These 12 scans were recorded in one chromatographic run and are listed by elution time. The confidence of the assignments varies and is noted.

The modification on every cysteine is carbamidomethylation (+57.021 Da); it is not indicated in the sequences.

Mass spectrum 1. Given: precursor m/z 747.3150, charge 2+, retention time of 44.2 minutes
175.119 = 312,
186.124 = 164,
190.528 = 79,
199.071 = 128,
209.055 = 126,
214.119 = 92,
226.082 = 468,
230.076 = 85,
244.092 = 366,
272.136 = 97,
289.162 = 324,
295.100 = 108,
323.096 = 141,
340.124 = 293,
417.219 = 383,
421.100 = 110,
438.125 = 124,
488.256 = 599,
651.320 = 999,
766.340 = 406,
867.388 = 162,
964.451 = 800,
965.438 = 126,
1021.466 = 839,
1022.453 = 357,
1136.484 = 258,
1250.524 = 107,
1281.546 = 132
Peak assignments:
mz,ion
175.12,y1 +R
289.16,y2 +N
417.22,y3 +Q
488.26,y4 +A
651.32,y5 +Y
766.34,y6 +D
867.39,y7 +T
964.45,y8 +P
1021.47,y9 +G
1136.48,y10 +D
1250.52,y11 +N
244.09,b2 +EN
272.14,y2-NH3
226.08,b2-H2O
340.12,b3-H2O
230.08,int. ND
Candidate: ENNDGPTDYAQNR (99%)
Chemical formula: C59H88N20O26; Monoisotopic mass: 1492.6179 Da; Bond coverage: 11 of 12; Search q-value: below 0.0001; Observed mass: 1492.615 Da

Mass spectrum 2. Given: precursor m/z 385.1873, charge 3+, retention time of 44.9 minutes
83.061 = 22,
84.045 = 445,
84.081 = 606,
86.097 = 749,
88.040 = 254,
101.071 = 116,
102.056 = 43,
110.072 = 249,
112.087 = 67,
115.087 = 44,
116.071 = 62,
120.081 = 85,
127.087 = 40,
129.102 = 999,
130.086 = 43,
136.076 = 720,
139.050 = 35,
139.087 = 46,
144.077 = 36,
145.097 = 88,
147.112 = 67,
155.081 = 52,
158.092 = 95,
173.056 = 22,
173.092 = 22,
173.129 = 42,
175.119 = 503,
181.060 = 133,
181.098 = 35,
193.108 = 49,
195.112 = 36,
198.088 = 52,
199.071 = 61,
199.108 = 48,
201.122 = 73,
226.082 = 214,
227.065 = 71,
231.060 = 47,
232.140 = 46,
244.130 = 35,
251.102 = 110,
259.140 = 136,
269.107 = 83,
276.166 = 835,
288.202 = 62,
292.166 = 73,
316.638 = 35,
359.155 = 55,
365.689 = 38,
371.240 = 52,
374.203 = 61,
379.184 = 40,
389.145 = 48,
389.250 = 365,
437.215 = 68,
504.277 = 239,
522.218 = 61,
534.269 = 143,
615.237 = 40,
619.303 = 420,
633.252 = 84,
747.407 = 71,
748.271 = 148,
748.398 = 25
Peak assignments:
mz,ion
175.12,y1 +R
276.17,y2 +T
389.25,y3 +I
504.28,y4 +D
619.30,y5 +D
374.20,y6^2 +K
158.09,y1-NH3
259.14,y2-NH3
371.24,y3-H2O
244.13,y4-NH3^2
365.69,y6-NH3^2
226.08,b2-H2O
227.07,b2-NH3
389.15,b3-H2O
633.25,b5-NH3
316.64,b5-H2O^2
748.27,b6-NH3
101.07,a1
379.18,parent-H2O^3
231.06,int. DD
292.17,int. YK
359.16,int. KDD
522.22,int. DYKD
84.05,imm. Q-NH3
84.08,imm. K-NH3
86.10,imm. L/I
88.04,imm. D
112.09,imm. R-NH3
136.08,imm. Y
Candidate: QDYKDDITR (99%)
Chemical formula: C48H76N14O19; Monoisotopic mass: 1152.5411 Da; Bond coverage: 6 of 8; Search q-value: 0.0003; Observed mass: 1152.540 Da

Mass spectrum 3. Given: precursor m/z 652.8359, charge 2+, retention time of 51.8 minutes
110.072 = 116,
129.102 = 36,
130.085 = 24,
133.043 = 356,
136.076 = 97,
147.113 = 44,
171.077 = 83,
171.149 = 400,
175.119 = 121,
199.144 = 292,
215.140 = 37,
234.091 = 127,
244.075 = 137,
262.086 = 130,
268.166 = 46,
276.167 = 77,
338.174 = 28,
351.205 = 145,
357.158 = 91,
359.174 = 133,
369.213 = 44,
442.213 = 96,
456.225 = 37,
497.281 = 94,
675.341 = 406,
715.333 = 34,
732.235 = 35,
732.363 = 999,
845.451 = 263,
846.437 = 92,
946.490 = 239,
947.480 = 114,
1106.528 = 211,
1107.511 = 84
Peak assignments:
mz,ion
175.12,y1 +R
276.17,y2 +T
675.34,y6
338.17,y6^2
732.36,y7 +G
845.45,y8 +I
946.49,y9 +T
1106.53,y10 +C
199.14,b2 +VV
359.17,b3 +C
715.33,y7-NH3
442.21,b4-H2O
171.15,a2
215.14,int. TI
234.09,int. CT-CO
244.08,int. CT-H2O
262.09,int. CT
268.17,int. IGP
369.21,int. TIGP
133.04,imm. C(cam)
Candidate: VVCTIGPSTNTR (99%)
Chemical formula: C53H93N17O19S; Monoisotopic mass: 1303.6554 Da; Bond coverage: 7 of 11; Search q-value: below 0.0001; Observed mass: 1303.657 Da

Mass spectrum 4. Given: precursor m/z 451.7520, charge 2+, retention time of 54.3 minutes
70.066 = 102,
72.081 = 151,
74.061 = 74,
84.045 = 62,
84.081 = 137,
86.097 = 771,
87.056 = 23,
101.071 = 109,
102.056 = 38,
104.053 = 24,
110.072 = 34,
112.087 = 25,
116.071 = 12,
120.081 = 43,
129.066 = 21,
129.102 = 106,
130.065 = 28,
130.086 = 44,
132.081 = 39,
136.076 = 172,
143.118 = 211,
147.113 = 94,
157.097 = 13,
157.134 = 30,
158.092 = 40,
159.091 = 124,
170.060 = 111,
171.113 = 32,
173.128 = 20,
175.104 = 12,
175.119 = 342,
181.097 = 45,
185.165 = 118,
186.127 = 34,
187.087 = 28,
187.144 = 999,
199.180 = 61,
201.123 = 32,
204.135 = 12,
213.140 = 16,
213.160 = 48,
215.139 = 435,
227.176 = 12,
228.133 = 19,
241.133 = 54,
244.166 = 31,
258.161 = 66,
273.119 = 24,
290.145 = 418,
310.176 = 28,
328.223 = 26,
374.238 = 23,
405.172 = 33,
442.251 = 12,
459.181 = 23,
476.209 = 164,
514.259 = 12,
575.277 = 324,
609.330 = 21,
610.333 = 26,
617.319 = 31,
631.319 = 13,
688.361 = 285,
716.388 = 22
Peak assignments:
mz,ion
175.12,y1 +R
290.15,y2 +D
405.17,y3 +D
476.21,y4 +A
575.28,y5 +V
688.36,y6 +I
215.14,b2 +TL
328.22,b3 +I
158.09,y1-NH3
273.12,y2-NH3
459.18,y4-NH3
74.06,a1
187.14,a2
143.12,int. VA-CO
171.11,int. VA
185.17,int. IV-CO
199.18,int. LI-CO
213.16,int. IV
227.18,int. LI
72.08,imm. V
86.10,imm. L/I
112.09,imm. R-NH3
Candidate: TLIVADDR (99%)
Chemical formula: C38H67N11O14; Monoisotopic mass: 901.4869 Da; Bond coverage: 6 of 7; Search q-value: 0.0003; Observed mass: 901.489 Da

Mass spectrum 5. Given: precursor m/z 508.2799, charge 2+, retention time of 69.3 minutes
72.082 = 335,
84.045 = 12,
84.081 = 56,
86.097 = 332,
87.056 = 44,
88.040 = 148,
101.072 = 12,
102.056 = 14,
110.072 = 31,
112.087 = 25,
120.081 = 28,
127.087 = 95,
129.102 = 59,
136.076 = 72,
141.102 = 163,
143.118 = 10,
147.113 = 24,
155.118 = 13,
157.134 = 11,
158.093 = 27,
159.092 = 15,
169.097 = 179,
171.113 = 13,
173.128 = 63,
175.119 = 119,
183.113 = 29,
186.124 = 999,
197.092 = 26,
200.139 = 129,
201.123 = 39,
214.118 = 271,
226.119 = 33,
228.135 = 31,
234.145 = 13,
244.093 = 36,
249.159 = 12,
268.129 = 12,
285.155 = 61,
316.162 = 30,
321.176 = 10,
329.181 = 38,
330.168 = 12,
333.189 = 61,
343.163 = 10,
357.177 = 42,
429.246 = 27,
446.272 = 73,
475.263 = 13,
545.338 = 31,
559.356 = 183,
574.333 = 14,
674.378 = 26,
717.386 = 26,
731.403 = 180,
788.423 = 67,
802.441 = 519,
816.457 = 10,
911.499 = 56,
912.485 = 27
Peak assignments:
mz,ion
175.12,y1 +R
333.19,y3 +GT
446.27,y4 +I
559.36,y5 +I
674.38,y6 +D
731.40,y7 +G
802.44,y8 +A
214.12,b2 +NV
285.16,b3 +A
158.09,y1-NH3
316.16,y3-NH3
429.25,y4-NH3
329.18,y6-NH3^2
197.09,b2-NH3
268.13,b3-NH3
87.06,a1
186.12,a2
143.12,int. VA-CO
171.11,int. VA
228.14,int. VAG
244.09,int. AGD
343.16,int. VAGD
357.18,int. AGDI
72.08,imm. V
86.10,imm. L/I
88.04,imm. D
112.09,imm. R-NH3
Candidate: NVAGDIIGTR (99%)
Chemical formula: C42H74N14O15; Monoisotopic mass: 1014.5458 Da; Bond coverage: 7 of 9; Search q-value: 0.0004; Observed mass: 1014.545 Da

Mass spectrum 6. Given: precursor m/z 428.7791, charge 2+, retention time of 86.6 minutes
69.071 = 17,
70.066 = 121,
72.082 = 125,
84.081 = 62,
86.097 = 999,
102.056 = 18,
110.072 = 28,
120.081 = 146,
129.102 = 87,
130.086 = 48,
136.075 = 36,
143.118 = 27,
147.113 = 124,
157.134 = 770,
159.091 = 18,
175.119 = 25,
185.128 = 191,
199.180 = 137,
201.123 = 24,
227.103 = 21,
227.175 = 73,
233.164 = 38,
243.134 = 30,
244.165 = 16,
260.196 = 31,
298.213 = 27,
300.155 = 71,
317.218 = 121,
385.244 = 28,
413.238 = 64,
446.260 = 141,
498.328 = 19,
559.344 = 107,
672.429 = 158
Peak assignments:
mz,ion
147.11,y1 +K
260.20,y2 +L
317.22,y3 +G
446.26,y4 +E
559.34,y5 +I
672.43,y6 +L
185.13,b2 +AI
298.21,b3 +L
129.10,y1-H2O
130.09,y1-NH3
157.13,a2
199.18,int. IL-CO
227.18,int. IL
243.13,int. IE
300.16,int. IEG
413.24,int. LIEG
84.08,imm. K-NH3
86.10,imm. L/I
102.06,imm. E
Candidate: AILIEGLK (99%)
Chemical formula: C40H73N9O11; Monoisotopic mass: 855.5430 Da; Bond coverage: 6 of 7; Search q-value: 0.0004; Organism: Glycine max; Observed mass: 855.544 Da

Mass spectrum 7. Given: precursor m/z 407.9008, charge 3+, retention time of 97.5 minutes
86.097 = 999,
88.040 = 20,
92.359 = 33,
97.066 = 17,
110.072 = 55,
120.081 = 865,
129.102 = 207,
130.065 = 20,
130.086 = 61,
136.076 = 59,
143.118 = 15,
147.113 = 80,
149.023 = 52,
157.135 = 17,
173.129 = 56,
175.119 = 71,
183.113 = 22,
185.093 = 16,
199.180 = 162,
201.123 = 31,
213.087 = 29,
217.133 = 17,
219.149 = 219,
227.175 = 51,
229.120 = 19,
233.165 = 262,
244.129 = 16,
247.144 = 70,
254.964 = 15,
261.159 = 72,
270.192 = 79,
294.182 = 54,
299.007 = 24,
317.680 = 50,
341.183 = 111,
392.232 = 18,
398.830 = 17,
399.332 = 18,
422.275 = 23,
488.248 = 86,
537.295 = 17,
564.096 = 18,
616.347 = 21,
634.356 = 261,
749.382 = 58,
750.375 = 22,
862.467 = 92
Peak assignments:
mz,ion
147.11,y1 +K
294.18,y2 +F
422.28,y3 +K
634.36,y5 +PD
317.68,y5^2
749.38,y6 +D
862.47,y7 +L
247.14,b2 +VF
129.10,y1-H2O
130.09,y1-NH3
616.35,y5-H2O
219.15,a2
185.09,int. DP-CO
199.18,int. IL-CO
201.12,int. LD-CO
213.09,int. DP
227.18,int. IL
229.12,int. LD
233.17,int. FI-CO
244.13,int. DK
261.16,int. FI
341.18,int. PDK
488.25,int. PDKF
86.10,imm. L/I
88.04,imm. D
120.08,imm. F
Candidate: VFILDPDKFK (99%)
Chemical formula: C60H92N12O15; Monoisotopic mass: 1220.6805 Da; Bond coverage: 7 of 9; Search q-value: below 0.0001; Organism: Glycine max; Observed mass: 1220.681 Da

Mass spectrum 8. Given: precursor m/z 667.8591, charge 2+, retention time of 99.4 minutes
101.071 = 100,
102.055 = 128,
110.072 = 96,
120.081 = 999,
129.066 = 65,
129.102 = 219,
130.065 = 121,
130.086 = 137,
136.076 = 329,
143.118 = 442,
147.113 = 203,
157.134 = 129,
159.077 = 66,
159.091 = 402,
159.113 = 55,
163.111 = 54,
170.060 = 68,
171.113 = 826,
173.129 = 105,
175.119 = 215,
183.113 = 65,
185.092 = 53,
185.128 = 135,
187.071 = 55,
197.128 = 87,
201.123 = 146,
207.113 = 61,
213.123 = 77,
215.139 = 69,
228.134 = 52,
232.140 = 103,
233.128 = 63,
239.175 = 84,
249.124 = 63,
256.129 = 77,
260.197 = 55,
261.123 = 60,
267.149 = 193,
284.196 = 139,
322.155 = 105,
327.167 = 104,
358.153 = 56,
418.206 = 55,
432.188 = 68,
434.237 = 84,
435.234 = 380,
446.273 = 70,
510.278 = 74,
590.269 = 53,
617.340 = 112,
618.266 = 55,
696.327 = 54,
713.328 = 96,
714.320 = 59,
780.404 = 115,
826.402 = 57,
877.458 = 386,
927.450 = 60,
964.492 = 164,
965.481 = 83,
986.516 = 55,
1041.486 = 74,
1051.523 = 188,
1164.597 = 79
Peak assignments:
mz,ion
147.11,y1 +K
260.20,y2 +I
446.27,y3 +W
617.34,y5 +GN
780.40,y6 +Y
877.46,y7 +P
964.49,y8 +S
1051.52,y9 +S
1164.60,y10 +L
171.11,b2 +VA
284.20,b3 +L
129.10,y1-H2O
130.09,y1-NH3
143.12,a2
157.13,int. AL-CO
173.13,int. LS-CO
183.11,int. LS-H2O
185.09,int. SP
185.13,int. AL
201.12,int. LS
233.13,int. PY-CO
261.12,int. PY
358.15,int. GNW
432.19,int. PYGN
618.27,int. PYGNW
136.08,imm. Y
159.09,imm. W
Candidate: VALSSPYGNWIK (99%)
Chemical formula: C63H95N15O17; Monoisotopic mass: 1333.7030 Da; Bond coverage: 9 of 11; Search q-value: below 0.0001; Observed mass: 1333.704 Da

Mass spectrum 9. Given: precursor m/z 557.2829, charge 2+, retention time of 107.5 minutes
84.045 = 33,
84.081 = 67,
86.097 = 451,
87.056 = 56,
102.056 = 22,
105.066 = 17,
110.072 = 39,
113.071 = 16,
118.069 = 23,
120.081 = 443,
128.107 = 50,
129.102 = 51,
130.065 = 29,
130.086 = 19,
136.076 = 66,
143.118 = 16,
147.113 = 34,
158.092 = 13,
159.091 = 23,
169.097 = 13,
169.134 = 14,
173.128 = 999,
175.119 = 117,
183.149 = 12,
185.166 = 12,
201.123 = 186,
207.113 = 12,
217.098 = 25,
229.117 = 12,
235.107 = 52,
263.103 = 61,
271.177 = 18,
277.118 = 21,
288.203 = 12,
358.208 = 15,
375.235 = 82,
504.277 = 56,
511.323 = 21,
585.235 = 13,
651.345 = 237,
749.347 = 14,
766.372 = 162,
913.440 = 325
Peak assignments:
mz,ion
175.12,y1 +R
288.20,y2 +I
375.24,y3 +S
504.28,y4 +E
651.35,y5 +F
766.37,y6 +D
913.44,y7 +F
201.12,b2 +SI
158.09,y1-NH3
271.18,y2-NH3
358.21,y3-NH3
749.35,y6-NH3
173.13,a2
235.11,int. FD-CO
263.10,int. FD
277.12,int. FE
84.05,imm. E-H2O
86.10,imm. L/I
102.06,imm. E
120.08,imm. F
Candidate: SIFDFESIR (99%)
Chemical formula: C51H76N12O16; Monoisotopic mass: 1112.5502 Da; Bond coverage: 7 of 8; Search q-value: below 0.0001; Observed mass: 1112.551 Da

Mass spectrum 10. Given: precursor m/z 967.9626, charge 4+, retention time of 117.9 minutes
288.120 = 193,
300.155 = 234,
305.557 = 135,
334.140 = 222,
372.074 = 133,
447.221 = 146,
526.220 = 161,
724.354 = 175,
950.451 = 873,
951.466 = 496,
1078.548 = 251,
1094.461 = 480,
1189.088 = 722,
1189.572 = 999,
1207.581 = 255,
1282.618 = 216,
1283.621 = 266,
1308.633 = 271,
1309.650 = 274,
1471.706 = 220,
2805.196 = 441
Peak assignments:
mz,ion
724.35,y6
950.45,y8 +PE
1078.55,y9 +K
1207.58,y10 +E
1308.63,y11 +T
1471.71,y12 +Y
1189.09,y20^2
1094.46,b11
1189.57,y10-H2O
288.12,int. SAE
300.16,int. GEL
334.14,int. EFG
447.22,int. FGEL
Candidate: VSAESASEFGELVADPTTNELLHYTEKPETFVSDR (60%)
Observed mass: 3867.821 Da

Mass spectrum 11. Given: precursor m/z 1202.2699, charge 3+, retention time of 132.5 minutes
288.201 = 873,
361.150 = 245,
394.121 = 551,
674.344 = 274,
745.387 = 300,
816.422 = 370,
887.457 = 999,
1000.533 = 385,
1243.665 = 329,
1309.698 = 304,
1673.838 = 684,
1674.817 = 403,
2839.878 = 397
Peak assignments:
mz,ion
288.20,y2 +LR
674.34,y6
745.39,y7 +A
816.42,y8 +A
887.46,y9 +A
1000.53,y10 +I
1673.84,y17
361.15,b4-H2O
Candidate: GGYTISDNSSGNKPDVILIGTGSELEIAAAAAEDLR (60%)
Observed mass: 3603.788 Da

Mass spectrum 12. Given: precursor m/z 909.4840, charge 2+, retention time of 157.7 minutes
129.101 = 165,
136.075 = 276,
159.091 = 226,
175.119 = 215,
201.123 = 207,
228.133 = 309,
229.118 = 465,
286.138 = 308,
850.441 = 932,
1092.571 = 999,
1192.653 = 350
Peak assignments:
mz,ion
175.12,y1 +R
850.44,y8
1092.57,y10 +IE
229.12,b2 +DL
286.14,b3 +G
201.12,a2
Candidate: DLGIDLVIEGTGVFVDR (90%)
Chemical formula: C81H132N20O27; Monoisotopic mass: 1816.9571 Da; Bond coverage: 5 of 16; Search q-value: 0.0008; Observed mass: 1816.953 Da

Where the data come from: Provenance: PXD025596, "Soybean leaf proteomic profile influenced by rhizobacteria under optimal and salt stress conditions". The biological source of the sample is Glycine max. Soybean seeds were inoculated with the rhizobacteria Rhizobium sp. SL42, Hydrogenophaga sp. SL48, or both, with or without Bradyrhizobium japonicum, and grown under optimal or 150 mM NaCl conditions. Leaf proteomes were compared between inoculated and control plants to study growth promotion and salt stress responses. Conditions of this sample: material: leaf; setting: growth chamber, vermiculite; time: 28 days after planting. Proteins were cut into peptides with trypsin. The instrument in this experiment was Q Exactive HF.